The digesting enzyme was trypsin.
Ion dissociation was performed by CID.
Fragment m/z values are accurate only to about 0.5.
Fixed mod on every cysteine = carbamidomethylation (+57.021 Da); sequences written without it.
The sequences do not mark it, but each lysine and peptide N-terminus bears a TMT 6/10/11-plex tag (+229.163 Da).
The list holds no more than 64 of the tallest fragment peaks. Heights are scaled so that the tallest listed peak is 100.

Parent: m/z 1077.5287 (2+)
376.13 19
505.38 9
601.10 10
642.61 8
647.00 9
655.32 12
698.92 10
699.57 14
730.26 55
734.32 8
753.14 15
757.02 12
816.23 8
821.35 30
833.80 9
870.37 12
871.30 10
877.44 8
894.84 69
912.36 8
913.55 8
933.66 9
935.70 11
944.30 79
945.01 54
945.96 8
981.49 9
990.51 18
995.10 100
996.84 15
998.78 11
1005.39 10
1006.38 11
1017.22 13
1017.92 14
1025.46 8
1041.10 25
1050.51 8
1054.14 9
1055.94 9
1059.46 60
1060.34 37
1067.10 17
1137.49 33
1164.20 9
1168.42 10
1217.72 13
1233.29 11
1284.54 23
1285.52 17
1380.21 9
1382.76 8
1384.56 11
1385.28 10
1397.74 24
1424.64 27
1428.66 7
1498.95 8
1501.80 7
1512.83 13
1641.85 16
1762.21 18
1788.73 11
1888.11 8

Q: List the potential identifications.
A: EIEEPYFFLDEFVTF - 0.99

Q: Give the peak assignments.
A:
601.10: b(3)
730.26: b(4)
870.37: y(7)
990.51: b(6)
1137.49: b(7)
1284.54: b(8)
1285.52: b(8) M+1
1397.74: b(9)
1424.64: y(11)
1512.83: b(10)
1641.85: b(11)
1788.73: b(12)
1888.11: b(13)